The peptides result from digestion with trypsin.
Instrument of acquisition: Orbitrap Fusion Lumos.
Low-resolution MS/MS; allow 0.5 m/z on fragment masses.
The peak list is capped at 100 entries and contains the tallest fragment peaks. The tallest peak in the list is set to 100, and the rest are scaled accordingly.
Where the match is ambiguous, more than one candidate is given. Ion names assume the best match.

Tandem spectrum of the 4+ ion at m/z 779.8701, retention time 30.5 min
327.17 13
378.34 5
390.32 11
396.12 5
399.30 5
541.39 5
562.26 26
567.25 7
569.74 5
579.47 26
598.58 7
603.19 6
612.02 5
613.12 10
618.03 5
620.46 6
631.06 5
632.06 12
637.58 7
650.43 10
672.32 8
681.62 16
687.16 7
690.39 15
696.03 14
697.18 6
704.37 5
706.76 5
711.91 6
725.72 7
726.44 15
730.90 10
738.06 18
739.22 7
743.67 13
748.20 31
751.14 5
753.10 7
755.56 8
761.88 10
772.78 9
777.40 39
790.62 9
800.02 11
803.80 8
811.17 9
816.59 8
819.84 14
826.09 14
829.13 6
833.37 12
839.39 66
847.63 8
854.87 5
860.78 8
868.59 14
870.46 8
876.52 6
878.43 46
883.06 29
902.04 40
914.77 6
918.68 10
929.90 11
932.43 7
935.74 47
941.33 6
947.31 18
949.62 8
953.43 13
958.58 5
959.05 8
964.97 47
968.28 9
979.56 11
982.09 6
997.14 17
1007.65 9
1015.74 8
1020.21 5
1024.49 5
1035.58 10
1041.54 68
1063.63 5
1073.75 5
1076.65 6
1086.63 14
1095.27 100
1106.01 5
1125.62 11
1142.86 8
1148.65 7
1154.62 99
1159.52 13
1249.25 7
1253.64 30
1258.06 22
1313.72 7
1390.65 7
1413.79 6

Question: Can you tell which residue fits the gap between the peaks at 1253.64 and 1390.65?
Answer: The two peaks differ by 137.01; this matches histidine (H), residue mass 137.06.

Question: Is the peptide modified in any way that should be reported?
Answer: No, none to report.

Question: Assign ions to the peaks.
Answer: {"y19^2+": 1095.27, "y10 or b12": 1154.62, "y9": 1041.54, "y22^3+": 839.39, "y25^3+": 935.74, "y8": 878.43, "y24^3+": 902.04, "y7": 777.40, "y11": 1253.64, "y23^3+": 883.06, "y5": 562.26, "y22^2+": 1258.06, "y27^3+": 997.14, "y6": 690.39, "y12^2+": 696.03, "y20^2+": 1159.52, "y3": 390.32, "b16-H2O^2+": 790.62, "y6-H2O": 672.32, "b18^2+": 932.43, "y12": 1390.65, "y9-NH3": 1024.49}

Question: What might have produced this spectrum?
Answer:
  AGPSTGMPTKPEQSDLEHVLYTSQGDSQR - confident

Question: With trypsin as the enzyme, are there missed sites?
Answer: No missed sites.

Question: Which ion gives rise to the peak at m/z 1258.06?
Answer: That peak, m/z 1258.06, is y22^2+: the last 22 residues (PTKPEQSDLEHVLYTSQGDSQR), charge 2+.

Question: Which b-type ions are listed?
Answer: b18.